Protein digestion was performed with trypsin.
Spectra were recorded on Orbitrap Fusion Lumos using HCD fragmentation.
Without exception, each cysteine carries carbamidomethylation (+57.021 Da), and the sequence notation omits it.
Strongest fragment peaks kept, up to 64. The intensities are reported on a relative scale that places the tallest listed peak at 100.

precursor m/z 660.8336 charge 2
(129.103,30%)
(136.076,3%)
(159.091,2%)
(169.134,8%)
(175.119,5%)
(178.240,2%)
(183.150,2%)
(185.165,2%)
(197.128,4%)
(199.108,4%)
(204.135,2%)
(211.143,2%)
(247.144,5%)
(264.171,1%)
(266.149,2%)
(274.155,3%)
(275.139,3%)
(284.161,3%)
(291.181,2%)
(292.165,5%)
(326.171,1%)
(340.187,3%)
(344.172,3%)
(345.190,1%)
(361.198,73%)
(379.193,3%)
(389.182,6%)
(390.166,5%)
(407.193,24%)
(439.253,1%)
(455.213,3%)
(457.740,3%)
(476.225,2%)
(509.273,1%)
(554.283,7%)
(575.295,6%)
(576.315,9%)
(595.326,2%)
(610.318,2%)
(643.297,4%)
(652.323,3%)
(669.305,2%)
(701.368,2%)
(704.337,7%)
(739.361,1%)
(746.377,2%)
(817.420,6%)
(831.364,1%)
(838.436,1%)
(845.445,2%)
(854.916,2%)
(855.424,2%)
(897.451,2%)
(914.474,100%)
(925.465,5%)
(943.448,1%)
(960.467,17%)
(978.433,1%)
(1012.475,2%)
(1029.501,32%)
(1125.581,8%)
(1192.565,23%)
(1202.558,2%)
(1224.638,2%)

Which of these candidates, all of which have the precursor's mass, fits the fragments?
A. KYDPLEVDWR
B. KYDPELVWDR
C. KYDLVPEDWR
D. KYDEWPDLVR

Candidate A. Matched fragment ions of the b and y series: 15 for A, 12 for B, 11 for C and 7 for D.

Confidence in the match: firm, 99%
Fragment ions:
- y1 +R, 175.119
- y2 +W, 361.198
- y3 +D, 476.225
- y4 +V, 575.295
- y5 +E, 704.337
- y6 +L, 817.420
- y7 +P, 914.474
- y7++, 457.740
- y8 +D, 1029.501
- y9 +Y, 1192.565
- b2 +KY, 292.165
- b3 +D, 407.193
- b6 +PLE, 746.377
- b7 +V, 845.445
- b8 +D, 960.467
- y2-NH3, 344.172
- y7-NH3, 897.451
- y8-NH3, 1012.475
- b2-H2O, 274.155
- b2-NH3, 275.139
- b3-H2O, 389.182
- b3-NH3, 390.166
- b8-NH3, 943.448
- a2, 264.171
- parent-NH3++, 652.323
- internal-PL-CO, 183.150
- internal-PL, 211.143
- internal-DPL, 326.171
- internal-PLE, 340.187
- internal-PLEV, 439.253
- internal-DPLE, 455.213
- internal-PLEVD, 554.283
- imm. Y, 136.076
- imm. W, 159.091